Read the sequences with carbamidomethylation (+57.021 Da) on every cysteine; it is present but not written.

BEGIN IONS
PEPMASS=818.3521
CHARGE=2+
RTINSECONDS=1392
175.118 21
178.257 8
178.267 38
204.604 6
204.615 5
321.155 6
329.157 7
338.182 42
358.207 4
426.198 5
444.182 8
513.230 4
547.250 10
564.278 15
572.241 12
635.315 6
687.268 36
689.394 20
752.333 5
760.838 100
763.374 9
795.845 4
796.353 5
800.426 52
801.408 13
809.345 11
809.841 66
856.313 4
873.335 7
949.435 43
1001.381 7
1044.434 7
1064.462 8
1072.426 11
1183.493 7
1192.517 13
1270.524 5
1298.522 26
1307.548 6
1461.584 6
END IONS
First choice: N(deam)GRDQDGEQAPEYR 0.99
Mods: deamidation on N1; Intensity explained: 74%; Bonds covered: 10 of 13; From protein: Myelin-oligodendrocyte glycoprotein (MOG, A0A2I3LPA6); Protein positions: 82-95
Identified fragments: y1 = 175.118; y2 = 338.182; y4 = 564.278; y5 = 635.315; y6 = 763.374; y8 = 949.435; y9 = 1064.462; y10 = 1192.517; y11 = 1307.548; y13++ = 760.838; b3 = 329.157; b4 = 444.182; b5 = 572.241; b6 = 687.268; b8 = 873.335; b9 = 1001.381; b10 = 1072.426; b12 = 1298.522; b13 = 1461.584; y2-NH3 = 321.155; y4-NH3 = 547.250; b8-NH3 = 856.313; a10 = 1044.434; a12 = 1270.524; p-H2O++ = 809.345; p-NH3++ = 809.841; int EQAP = 426.198

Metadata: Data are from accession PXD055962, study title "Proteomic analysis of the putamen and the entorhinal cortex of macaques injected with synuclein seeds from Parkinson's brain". Conditions of this sample: organism: Papio (baboon). The enzyme used for digestion was trypsin. Mass spectrometer Orbitrap Fusion Lumos, fragmentation HCD.